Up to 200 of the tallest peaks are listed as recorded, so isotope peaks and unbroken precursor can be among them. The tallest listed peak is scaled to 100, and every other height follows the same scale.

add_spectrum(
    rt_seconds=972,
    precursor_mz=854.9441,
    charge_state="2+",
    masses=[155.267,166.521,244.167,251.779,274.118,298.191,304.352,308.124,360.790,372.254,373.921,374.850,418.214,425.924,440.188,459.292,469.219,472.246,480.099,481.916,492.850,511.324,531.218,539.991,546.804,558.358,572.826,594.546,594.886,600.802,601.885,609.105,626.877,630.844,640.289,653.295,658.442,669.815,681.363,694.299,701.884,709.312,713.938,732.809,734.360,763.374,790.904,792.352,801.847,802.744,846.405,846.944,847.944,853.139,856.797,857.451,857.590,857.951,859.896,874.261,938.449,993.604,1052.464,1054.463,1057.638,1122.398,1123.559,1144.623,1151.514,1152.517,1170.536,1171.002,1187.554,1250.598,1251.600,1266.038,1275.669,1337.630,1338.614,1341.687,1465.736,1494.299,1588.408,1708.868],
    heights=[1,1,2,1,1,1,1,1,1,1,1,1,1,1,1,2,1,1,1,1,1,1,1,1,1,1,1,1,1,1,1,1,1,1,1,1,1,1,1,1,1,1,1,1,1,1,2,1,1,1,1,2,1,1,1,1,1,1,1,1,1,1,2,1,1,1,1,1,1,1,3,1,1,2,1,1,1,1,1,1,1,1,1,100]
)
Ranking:
1. KGYSESGEVDVVSKPK - highly likely, 90%
Modified residues: none; Chemical formula: C74H121N19O27; Calculated mass: 1707.8679 Da; Intensity explained: 8%; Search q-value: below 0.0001; Protein's organism: Flavobacterium johnsoniae; Residues the ladder does not order: G2-E5, S6-V9, P15-K16
Ions assigned: 244.17 -> y2, 1052.46 -> b10, 790.90 -> y15^2, 459.29 -> y4, 1250.60 -> b12, 1337.63 -> b13, 418.21 -> b4-H2O, 469.22 -> b9^2, 1144.62 -> y11, 1465.74 -> b14, 1251.60 -> b12 isotope

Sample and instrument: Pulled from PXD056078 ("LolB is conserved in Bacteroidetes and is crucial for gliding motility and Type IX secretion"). Species sampled: Flavobacterium johnsoniae. Protease: trypsin. MS used: timsTOF Pro.